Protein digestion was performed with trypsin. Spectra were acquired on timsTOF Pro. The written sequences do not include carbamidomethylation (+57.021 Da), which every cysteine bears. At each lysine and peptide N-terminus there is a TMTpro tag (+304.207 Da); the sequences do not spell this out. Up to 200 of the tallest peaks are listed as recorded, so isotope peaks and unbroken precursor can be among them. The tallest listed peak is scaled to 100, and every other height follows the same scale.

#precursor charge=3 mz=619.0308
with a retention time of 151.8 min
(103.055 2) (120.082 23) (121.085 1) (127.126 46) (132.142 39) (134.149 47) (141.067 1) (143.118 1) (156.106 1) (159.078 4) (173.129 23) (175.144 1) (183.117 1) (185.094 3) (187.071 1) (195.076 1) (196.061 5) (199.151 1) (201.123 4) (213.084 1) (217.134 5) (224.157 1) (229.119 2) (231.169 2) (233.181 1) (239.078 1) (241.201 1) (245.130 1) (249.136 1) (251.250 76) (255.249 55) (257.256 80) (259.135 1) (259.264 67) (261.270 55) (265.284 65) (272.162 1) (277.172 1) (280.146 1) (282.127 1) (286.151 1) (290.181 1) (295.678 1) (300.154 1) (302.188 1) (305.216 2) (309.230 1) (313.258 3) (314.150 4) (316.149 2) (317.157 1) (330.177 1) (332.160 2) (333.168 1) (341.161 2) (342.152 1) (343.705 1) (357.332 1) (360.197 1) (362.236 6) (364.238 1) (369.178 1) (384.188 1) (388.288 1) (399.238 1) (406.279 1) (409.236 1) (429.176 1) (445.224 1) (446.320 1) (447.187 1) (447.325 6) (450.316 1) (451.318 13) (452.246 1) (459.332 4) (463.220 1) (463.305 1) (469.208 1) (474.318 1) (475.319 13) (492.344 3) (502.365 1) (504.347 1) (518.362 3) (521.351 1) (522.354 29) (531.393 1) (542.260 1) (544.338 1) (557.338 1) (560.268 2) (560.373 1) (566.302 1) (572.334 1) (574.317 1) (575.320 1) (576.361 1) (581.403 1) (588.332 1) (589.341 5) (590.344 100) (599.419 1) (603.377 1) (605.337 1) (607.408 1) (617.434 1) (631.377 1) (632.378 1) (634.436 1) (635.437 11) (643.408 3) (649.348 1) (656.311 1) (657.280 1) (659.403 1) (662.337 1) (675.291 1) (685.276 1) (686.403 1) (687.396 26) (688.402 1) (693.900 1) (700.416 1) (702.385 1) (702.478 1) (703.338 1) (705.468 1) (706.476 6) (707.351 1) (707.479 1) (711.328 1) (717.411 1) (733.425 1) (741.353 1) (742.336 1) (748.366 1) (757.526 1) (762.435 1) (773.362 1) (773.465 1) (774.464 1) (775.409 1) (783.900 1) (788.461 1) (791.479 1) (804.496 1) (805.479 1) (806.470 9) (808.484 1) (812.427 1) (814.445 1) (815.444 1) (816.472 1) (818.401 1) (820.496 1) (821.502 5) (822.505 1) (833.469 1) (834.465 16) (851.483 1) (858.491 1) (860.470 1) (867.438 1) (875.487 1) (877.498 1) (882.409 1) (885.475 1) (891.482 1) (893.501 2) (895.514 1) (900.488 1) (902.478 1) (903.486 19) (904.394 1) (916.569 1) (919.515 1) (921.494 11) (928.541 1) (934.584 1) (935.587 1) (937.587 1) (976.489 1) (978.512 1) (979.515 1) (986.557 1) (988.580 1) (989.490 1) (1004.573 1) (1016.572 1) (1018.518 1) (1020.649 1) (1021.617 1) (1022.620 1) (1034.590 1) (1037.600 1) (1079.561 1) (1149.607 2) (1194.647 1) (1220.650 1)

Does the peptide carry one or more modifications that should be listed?
None.

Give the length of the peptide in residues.
Residues: 12.

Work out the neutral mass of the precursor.
The expression (m/z − 1.00728) × 3 evaluates to 1854.071 Da.

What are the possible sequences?
GIDPFSLDALAK (99%)

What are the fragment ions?
b3 590.34
reporter 134.15
reporter 127.13
reporter 132.14
y2 522.35
b4 687.40
immonium F 120.08
b6-H2O 903.49
b5 834.47
y1 451.32
b2 475.32
b6 921.49
y3 635.44
a5 806.47
b1 362.24
y4 706.48
a2 447.33
y5 821.50
internal PFS-H2O 314.15
a6 893.50
b8 1149.61
internal PFSLD 560.27
internal PFS 332.16
internal SLD 316.15
immonium F M+1 121.09
b3-H2O 572.33
y4 M+1 707.48
internal FSLD 463.22
b4 M+1 688.40
b9 1220.65
internal LDA 300.15
a4 659.40
y7 1021.62
y6 934.58
internal DPFS 447.19
y6 M+1 935.59
y2-H2O 504.35
y5 M+1 822.51
y7 M+1 1022.62
b7-H2O 1016.57
y6-H2O 916.57